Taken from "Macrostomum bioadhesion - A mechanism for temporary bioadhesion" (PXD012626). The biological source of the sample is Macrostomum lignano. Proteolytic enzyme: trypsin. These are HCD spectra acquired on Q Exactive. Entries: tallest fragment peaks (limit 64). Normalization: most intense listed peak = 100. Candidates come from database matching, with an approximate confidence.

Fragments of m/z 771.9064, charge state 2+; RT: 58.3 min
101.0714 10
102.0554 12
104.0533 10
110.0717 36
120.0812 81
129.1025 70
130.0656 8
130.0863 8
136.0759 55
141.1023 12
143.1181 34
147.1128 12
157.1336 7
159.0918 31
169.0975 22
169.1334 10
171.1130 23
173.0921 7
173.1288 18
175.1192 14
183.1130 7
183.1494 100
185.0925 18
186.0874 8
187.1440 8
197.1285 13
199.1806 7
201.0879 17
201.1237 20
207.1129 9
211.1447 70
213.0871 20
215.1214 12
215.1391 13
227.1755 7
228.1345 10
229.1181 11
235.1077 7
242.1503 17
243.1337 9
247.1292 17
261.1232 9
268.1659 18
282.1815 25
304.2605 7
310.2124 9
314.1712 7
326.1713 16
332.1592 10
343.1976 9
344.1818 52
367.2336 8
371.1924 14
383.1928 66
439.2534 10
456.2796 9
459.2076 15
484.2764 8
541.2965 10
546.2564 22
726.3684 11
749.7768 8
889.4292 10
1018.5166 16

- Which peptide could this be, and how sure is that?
  GIAELGIYPAVDPLD
Certainty: high

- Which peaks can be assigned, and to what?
  y2: 247.1292
y3: 344.1818
y4: 459.2076
y7: 726.3684
y8: 889.4292
b2: 171.1130
b3: 242.1503
b4: 371.1924
b5: 484.2764
b6: 541.2965
y2-H2O: 229.1181
y3-H2O: 326.1713
a2: 143.1181
a4: 343.1976
a5: 456.2796
internal PAV: 268.1659
internal IAE: 314.1712
internal YPA: 332.1592
internal PAVD: 383.1928
imm. E: 102.0554
imm. Y: 136.0759

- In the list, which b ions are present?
  b2, b3, b4, b5 and b6.